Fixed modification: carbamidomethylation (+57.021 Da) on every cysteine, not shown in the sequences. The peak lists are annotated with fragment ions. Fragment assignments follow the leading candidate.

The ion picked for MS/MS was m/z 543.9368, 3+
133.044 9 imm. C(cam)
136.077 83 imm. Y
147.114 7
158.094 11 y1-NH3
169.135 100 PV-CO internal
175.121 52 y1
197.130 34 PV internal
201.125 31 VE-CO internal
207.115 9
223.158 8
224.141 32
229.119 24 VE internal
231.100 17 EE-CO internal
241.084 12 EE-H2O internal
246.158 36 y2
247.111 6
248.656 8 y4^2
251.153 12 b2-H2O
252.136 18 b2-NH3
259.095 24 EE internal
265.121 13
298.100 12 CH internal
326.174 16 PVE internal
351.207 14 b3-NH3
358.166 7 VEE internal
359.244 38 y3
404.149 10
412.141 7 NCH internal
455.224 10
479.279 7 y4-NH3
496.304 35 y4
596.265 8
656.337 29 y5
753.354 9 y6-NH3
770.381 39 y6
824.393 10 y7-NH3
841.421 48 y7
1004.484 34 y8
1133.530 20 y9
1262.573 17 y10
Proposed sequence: (carb)-KPVEEYANCHLAR, 0.99
Chemical formula: C69H108N22O22S | Error: +9.6 ppm | Bond coverage: 10 of 12 | Taxon: Homo sapiens | Precursor neutral mass: 1628.789 Da

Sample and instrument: organism=Homo sapiens. The protein sample was treated with trypsin for digestion. MS2 fragmentation method: HCD.